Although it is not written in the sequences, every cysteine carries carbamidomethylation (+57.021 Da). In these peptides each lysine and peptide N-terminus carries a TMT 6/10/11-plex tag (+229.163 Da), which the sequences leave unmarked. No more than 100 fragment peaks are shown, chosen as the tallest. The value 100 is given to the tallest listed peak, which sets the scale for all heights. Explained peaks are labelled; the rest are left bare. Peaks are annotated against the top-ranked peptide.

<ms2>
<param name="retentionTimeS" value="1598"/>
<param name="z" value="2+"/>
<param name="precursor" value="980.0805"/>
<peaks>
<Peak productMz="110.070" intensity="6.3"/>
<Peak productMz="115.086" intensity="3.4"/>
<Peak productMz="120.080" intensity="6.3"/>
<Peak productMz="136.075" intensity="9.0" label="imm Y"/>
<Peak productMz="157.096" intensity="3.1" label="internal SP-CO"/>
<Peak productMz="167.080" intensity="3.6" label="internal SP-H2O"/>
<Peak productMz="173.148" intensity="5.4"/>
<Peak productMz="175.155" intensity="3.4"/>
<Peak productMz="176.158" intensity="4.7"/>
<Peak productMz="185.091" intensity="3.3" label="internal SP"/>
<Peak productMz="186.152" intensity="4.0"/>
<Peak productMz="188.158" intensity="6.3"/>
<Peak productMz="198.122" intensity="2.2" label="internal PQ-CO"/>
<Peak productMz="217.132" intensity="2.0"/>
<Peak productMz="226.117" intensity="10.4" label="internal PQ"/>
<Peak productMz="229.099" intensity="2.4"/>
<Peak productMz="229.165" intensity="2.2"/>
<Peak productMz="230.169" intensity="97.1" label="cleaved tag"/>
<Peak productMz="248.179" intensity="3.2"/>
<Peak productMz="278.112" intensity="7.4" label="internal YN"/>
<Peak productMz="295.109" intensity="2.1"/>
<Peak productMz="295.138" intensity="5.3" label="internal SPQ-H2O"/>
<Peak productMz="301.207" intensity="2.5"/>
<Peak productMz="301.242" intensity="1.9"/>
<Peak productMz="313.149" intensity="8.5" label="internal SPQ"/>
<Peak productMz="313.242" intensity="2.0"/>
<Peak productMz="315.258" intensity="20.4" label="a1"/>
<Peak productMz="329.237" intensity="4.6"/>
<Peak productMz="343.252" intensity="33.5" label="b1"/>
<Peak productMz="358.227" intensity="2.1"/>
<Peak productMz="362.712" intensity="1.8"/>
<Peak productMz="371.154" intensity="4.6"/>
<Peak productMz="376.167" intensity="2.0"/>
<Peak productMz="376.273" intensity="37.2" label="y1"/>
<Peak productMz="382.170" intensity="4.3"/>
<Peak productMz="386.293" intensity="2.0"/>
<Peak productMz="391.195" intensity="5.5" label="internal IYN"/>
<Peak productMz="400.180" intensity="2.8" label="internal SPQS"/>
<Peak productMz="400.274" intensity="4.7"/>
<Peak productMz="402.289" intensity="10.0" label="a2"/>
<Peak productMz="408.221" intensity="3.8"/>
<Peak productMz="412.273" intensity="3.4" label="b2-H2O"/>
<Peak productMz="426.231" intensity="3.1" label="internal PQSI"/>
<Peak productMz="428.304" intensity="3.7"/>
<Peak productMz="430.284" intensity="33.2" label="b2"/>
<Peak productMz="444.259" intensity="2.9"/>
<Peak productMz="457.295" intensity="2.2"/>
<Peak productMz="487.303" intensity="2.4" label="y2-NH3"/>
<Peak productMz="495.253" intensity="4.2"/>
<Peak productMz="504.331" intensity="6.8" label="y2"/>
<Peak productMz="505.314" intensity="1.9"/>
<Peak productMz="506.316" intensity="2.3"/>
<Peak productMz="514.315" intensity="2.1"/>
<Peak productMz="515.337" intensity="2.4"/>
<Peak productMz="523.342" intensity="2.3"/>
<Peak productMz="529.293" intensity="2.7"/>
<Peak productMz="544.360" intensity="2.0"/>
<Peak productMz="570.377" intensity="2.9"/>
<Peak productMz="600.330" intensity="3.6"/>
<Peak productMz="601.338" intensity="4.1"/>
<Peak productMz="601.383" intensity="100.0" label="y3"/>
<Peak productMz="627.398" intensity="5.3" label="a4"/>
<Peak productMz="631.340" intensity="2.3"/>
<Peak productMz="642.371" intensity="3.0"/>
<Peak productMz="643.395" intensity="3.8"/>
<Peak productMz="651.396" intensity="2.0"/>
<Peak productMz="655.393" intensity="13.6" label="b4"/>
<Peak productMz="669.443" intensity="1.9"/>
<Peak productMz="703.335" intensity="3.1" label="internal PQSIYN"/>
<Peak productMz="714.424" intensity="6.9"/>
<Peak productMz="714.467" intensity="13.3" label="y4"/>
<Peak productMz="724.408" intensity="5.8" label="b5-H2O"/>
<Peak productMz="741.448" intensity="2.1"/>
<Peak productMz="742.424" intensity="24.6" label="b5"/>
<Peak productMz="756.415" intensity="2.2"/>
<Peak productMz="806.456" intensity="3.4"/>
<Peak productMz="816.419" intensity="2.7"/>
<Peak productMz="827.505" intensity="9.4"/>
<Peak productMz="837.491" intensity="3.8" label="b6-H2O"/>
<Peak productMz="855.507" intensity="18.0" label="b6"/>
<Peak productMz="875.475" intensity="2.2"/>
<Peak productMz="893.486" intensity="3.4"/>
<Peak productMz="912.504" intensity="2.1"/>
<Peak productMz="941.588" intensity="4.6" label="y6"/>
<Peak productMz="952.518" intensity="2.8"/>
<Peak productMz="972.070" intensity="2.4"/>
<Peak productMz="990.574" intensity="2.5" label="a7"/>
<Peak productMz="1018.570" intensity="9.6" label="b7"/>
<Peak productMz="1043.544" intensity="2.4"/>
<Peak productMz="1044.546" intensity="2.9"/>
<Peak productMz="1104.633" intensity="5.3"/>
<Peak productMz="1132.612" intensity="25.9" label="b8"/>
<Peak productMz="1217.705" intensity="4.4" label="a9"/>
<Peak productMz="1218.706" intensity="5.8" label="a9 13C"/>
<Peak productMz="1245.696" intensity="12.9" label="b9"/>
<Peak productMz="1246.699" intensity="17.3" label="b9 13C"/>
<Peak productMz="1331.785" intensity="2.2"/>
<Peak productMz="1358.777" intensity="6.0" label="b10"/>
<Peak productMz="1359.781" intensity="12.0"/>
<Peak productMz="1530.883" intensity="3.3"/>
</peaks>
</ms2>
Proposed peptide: LSPQSIYNLLPQK
Match probability: 99%
Alternative assignments: none in contention
Monoisotopic mass: 1958.1606 Da
Precursor error: -7.2 ppm
Share of listed intensity explained: 74%
Backbone bonds with an ion: 11 of 12
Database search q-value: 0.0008
Observed mass: 1958.146 Da

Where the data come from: Digested with trypsin. Fragmentation type: HCD.